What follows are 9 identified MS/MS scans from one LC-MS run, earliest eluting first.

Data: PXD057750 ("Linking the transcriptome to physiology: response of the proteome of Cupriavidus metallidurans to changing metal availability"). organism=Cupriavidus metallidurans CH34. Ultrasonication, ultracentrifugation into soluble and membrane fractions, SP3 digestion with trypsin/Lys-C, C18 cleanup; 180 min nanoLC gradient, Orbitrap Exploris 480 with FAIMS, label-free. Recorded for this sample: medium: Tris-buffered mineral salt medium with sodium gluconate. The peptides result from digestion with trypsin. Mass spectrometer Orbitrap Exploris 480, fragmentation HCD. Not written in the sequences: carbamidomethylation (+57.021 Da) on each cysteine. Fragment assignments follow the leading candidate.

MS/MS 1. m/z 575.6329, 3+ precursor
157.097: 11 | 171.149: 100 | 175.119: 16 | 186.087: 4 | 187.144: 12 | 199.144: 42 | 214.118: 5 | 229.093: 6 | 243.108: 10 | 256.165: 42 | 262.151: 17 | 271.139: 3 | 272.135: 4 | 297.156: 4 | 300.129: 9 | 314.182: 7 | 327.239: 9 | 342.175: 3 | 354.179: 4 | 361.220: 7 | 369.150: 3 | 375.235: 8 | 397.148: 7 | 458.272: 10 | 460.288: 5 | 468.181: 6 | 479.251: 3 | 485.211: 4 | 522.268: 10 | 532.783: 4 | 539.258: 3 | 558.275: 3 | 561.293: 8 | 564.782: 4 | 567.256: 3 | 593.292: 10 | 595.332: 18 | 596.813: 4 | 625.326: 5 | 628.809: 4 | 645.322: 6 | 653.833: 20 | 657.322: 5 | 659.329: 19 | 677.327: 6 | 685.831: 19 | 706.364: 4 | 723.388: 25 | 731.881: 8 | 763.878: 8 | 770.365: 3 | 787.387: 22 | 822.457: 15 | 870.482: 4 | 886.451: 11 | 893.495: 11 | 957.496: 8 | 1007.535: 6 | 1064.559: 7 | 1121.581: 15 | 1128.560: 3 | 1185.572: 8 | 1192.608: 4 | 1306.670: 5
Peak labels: y1 = 175.119 | y2 = 262.151 | y3 = 375.235 | y4 = 522.268 | y5 = 659.329 | y6 = 787.387 | y7 = 886.451 | y8 = 957.496 | y8++ = 479.251 | y10 = 1128.560 | y10++ = 564.782 | y11 = 1185.572 | y11++ = 593.292 | y12++ = 628.809 | y13++ = 657.322 | y14++ = 685.831 | y16++ = 763.878 | b2 = 199.144 | b3 = 256.165 | y4-CH4SO = 458.272 | y5-CH4SO = 595.332 | y6-CH4SO = 723.388 | y6-NH3 = 770.365 | y7-CH4SO = 822.457 | y8-CH4SO = 893.495 | y9-CH4SO = 1007.535 | y10-CH4SO = 1064.559 | y10-CH4SO++ = 532.783 | y11-CH4SO = 1121.581 | y11-CH4SO++ = 561.293 | y12-CH4SO++ = 596.813 | y13-CH4SO++ = 625.326 | y14-CH4SO++ = 653.833 | y16-CH4SO++ = 731.881 | a2 = 171.149 | VG internal = 157.097 | NA internal = 186.087 | GVG internal = 214.118 | GGN internal = 229.093 | GNA internal = 243.108 | GVGG internal = 271.139 | AGGN internal = 300.129 | GNAV internal = 342.175
Putative peptide: VVGVGGAGGNAVQHM(ox)ISR, firm, 99%
Bonds covered: 15 of 17
Precursor neutral mass: 1723.877 Da

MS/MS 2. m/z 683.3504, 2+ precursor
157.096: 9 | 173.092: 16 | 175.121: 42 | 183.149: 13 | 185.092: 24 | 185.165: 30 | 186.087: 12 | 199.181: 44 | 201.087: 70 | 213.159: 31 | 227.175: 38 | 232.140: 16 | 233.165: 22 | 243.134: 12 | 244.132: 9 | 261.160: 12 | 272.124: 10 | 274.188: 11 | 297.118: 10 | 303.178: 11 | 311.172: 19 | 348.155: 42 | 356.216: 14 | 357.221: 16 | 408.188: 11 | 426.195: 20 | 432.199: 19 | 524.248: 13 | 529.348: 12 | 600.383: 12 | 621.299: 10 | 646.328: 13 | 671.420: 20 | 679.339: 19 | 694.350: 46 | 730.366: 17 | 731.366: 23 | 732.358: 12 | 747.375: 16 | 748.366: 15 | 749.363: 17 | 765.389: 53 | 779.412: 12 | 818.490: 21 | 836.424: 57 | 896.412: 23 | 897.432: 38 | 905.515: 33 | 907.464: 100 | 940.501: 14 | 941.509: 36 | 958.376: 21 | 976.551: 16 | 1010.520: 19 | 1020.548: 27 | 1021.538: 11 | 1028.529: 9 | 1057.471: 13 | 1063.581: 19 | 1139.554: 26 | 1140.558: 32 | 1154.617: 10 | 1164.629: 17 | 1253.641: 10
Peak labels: y1 = 175.121 | y3 = 432.199 | y6 = 730.366 | y8 = 940.501 | b5 = 426.195 | y9-NH3 = 1010.520 | b5-H2O = 408.188
Putative peptide: (pyro)-QAGVSPLGLQPCR, good, 90%
Bonds covered: 4 of 12
Precursor neutral mass: 1364.686 Da
Probably mixed in: TTTSASFAAGLALR, 2+, precursor 683.87. Ions: y5 = 529.348 | y6 = 600.383 | y7 = 671.420 | y8 = 818.490 | y9 = 905.515 | y10 = 976.551 | y11 = 1063.581 | y12 = 1164.629

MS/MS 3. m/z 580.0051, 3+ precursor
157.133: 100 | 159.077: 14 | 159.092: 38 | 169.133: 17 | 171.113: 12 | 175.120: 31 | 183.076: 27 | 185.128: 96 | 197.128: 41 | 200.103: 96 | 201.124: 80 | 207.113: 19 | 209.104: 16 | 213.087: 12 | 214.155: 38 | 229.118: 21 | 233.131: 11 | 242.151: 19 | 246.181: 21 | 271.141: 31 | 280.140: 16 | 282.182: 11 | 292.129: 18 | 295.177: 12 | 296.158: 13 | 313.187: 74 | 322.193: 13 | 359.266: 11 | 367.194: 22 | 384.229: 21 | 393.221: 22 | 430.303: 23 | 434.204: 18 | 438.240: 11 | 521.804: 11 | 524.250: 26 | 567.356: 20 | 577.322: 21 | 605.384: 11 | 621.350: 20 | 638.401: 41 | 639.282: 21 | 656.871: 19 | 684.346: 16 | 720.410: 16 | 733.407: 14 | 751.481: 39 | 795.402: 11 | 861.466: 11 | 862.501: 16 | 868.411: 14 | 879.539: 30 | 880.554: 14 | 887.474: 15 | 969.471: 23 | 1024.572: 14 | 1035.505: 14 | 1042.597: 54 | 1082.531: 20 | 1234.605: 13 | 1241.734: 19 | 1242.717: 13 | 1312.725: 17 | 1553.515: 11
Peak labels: y2 = 246.181 | y3 = 359.266 | y4 = 430.303 | y5 = 567.356 | y6 = 638.401 | y7 = 751.481 | y8 = 879.539 | y9 = 1042.597 | y9++ = 521.804 | y11++ = 621.350 | y12 = 1312.725 | y12++ = 656.871 | b2 = 185.128 | b3 = 313.187 | y8-NH3 = 862.501 | y10-NH3++ = 577.322 | b3-H2O = 295.177 | b3-NH3 = 296.158 | a2 = 157.133 | AAQ internal = 271.141 | AHA internal = 280.140 | IAHA internal = 393.221 | AAQY internal = 434.204
Putative peptide: IAQIAAQYQIAHALVK, firm, 99%
Bonds covered: 12 of 15
Precursor neutral mass: 1736.993 Da

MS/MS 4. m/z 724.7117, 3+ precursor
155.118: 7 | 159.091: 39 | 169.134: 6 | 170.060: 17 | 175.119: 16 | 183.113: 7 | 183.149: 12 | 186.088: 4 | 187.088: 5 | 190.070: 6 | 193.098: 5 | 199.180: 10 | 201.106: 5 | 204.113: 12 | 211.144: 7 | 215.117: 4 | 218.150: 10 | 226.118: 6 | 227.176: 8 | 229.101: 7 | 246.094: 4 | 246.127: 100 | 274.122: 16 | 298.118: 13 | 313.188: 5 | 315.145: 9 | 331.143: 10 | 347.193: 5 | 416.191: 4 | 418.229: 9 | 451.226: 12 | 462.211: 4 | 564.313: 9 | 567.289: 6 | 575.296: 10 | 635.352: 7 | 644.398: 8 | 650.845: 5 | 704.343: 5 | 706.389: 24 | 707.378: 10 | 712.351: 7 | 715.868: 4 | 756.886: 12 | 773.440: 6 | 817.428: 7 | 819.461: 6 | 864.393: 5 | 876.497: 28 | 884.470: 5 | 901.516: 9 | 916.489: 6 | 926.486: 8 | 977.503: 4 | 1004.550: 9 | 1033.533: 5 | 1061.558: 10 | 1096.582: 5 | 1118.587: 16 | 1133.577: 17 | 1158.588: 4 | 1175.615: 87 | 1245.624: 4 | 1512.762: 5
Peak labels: y1 = 175.119 | y5 = 575.296 | y6 = 712.351 | y8 = 926.486 | y10 = 1096.582 | y12++ = 650.845 | y14 = 1512.762 | y14++ = 756.886 | b2 = 227.176 | b12 = 1133.577 | a2 = 199.180
Putative peptide: LLAAAGYPDGFGLTLHATNNR, good, 90%
Bonds covered: 9 of 20
Precursor neutral mass: 2171.113 Da

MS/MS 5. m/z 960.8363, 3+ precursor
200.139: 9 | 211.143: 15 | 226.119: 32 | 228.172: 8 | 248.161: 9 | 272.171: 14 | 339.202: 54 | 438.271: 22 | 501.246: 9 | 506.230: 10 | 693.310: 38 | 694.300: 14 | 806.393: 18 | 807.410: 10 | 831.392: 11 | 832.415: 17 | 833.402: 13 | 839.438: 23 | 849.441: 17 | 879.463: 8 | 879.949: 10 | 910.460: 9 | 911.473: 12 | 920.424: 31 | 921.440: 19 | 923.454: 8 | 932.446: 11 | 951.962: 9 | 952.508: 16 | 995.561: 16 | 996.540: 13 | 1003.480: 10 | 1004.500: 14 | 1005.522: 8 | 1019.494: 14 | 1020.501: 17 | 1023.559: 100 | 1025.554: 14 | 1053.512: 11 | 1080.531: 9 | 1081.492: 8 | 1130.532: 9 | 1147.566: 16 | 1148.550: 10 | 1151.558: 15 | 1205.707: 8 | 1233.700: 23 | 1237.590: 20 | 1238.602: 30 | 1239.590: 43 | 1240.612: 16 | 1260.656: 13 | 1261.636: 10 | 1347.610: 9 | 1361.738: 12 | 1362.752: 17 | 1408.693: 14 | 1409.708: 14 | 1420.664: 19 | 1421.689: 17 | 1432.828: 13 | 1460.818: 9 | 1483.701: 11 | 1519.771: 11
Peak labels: y2 = 248.161 | y6 = 693.310 | y7 = 806.393 | y8 = 920.424 | y9 = 1019.494 | y10 = 1147.566 | y11 = 1260.656 | y12 = 1420.664 | y13 = 1519.771 | b8 = 839.438 | b9 = 952.508 | b10 = 1023.559 | b12 = 1233.700 | b13 = 1361.738 | b14 = 1460.818 | y9-H2O++ = 501.246 | y10-NH3 = 1130.532 | a10 = 995.561 | a12 = 1205.707 | a14 = 1432.828 | PLQ internal = 339.202 | PLQV internal = 438.271 | y9 isotope = 1020.501 | b13 isotope = 1362.752
Putative peptide: LSAQRPADLAPLQVCIQVNISNEDTK, firm, 99%
Bonds covered: 13 of 25
Precursor neutral mass: 2879.487 Da

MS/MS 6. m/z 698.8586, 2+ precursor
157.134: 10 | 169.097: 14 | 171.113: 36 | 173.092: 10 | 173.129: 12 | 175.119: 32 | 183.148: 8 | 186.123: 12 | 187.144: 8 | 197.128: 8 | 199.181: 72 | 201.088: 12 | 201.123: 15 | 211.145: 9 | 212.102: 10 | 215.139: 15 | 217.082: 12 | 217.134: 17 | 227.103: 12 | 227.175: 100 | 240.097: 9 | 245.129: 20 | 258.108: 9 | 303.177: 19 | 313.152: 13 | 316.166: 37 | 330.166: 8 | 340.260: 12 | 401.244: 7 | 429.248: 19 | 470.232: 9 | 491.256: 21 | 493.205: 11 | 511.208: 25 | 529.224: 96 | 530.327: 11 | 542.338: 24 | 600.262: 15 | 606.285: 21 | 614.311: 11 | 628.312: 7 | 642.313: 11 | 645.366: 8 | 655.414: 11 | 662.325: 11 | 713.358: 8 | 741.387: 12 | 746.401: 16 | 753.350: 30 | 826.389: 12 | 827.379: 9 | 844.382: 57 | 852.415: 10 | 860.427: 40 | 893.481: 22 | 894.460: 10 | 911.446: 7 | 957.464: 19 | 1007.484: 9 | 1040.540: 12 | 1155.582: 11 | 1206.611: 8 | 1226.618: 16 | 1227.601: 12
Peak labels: y1 = 175.119 | y4 = 530.327 | y5 = 645.366 | y6 = 746.401 | y7 = 893.481 | y8 = 1040.540 | y9 = 1155.582 | y10 = 1226.618 | b2 = 171.113
Putative peptide: AVADFFTDELLR, good, 90%
Bonds covered: 8 of 11
Precursor neutral mass: 1395.703 Da

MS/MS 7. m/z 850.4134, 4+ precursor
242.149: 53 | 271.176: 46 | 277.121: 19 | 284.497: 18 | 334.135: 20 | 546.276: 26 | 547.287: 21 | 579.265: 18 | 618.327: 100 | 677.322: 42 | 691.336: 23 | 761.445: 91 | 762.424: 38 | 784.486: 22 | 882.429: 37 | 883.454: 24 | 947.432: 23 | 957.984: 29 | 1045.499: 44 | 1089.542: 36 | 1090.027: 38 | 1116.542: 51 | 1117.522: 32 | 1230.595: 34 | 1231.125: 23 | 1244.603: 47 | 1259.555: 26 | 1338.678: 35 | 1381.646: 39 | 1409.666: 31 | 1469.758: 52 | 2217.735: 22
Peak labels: y6 = 618.327 | y8 = 882.429 | y9 = 1045.499 | y10 = 1116.542 | y11 = 1244.603 | y12 = 1381.646 | y12++ = 691.336 | y17++ = 957.984 | y22++ = 1230.595
Putative peptide: AVGYGFESQTDTEVVAHLIHQAYTYPSSATR, good, 90%
Bonds covered: 8 of 30
Precursor neutral mass: 3397.624 Da

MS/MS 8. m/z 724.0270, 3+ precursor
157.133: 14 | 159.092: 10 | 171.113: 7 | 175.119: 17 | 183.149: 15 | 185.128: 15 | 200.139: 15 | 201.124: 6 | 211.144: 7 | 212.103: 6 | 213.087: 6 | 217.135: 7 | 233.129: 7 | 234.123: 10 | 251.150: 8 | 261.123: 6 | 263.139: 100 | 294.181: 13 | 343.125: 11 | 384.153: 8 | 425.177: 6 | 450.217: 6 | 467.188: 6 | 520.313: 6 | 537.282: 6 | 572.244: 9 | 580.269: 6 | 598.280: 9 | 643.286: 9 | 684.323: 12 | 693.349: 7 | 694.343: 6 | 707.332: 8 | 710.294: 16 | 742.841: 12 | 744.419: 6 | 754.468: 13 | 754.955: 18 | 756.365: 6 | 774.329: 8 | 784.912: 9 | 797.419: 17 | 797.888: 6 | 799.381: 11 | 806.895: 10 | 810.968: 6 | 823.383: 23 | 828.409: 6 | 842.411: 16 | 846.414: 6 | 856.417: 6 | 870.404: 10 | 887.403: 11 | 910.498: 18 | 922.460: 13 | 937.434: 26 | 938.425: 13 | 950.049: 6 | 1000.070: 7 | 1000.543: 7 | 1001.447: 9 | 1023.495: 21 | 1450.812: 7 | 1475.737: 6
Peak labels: y1 = 175.119 | y4 = 450.217 | y6 = 710.294 | y8 = 922.460 | y9 = 1023.495 | b2 = 251.150 | b8 = 823.383 | b9 = 937.434
Putative peptide: HLGVTDEANPLTVLMESGMR, good, 90%
Bonds covered: 8 of 19
Precursor neutral mass: 2169.059 Da

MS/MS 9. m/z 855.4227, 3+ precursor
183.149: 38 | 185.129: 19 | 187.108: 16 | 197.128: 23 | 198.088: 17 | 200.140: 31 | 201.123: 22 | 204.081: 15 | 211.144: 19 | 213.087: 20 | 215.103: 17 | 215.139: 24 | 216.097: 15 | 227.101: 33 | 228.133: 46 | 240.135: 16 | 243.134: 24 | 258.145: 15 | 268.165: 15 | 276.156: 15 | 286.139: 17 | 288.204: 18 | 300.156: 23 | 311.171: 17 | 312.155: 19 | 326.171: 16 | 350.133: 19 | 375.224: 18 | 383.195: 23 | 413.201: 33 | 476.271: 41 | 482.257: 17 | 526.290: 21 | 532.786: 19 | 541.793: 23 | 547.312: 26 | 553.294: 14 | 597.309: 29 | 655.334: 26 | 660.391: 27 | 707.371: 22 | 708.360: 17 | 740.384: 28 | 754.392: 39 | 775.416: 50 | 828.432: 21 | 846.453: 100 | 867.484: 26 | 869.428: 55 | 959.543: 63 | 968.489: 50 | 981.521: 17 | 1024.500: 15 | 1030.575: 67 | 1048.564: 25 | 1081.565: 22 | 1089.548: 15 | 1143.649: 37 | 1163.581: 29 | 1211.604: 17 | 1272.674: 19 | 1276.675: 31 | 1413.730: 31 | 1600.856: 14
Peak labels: y2 = 288.204 | y8 = 1048.564 | y9 = 1163.581 | y10 = 1276.675 | y11 = 1413.730 | y11++ = 707.371 | b3 = 228.133 | a3 = 200.140
Putative peptide: GAVCAYLETWHLDIEEFLELR, good, 90%
Bonds covered: 6 of 20
Precursor neutral mass: 2563.246 Da